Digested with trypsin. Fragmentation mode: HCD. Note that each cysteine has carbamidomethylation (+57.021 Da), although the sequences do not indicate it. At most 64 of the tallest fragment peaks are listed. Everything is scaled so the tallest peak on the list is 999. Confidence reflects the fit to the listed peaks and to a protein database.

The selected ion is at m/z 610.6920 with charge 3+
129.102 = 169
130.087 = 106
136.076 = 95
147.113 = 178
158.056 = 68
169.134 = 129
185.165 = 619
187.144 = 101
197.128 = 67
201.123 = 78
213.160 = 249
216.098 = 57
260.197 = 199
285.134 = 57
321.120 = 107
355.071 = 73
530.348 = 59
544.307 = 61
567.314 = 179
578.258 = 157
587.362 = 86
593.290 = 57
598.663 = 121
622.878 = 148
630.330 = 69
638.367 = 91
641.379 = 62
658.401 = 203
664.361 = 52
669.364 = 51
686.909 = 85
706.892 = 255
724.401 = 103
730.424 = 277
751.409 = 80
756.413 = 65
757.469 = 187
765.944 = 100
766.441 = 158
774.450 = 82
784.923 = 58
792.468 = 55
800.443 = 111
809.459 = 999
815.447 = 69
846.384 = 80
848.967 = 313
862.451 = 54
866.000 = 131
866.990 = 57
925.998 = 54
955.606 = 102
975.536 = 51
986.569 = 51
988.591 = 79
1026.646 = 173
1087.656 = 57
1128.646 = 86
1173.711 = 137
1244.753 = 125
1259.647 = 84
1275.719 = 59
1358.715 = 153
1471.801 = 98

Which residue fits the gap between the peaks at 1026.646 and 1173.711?
The match is phenylalanine (F): gap 147.065, residue mass 147.068.

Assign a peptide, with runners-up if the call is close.
* VLSASQAFAAQRGLAVLK 99%

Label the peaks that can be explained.
y1 (147.113); y2 (260.197); y9 (955.606); y10 (1026.646); y11 (1173.711); y11^2 (587.362); y12 (1244.753); y12^2 (622.878); y13^2 (686.909); y14^2 (730.424); y15^2 (765.944); y16^2 (809.459); y17^2 (866.000); b2 (213.160); b15 (1471.801); y1-H2O (129.102); y1-NH3 (130.087); a2 (185.165); int(LS) (201.123); int(SQ) (216.098); y15^2 iso1 (766.441)

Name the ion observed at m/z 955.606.
m/z 955.606 is due to y9, that is, the last 9 residues (AQRGLAVLK), charge 1+.

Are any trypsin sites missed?
Yes: after R12 (1 in all).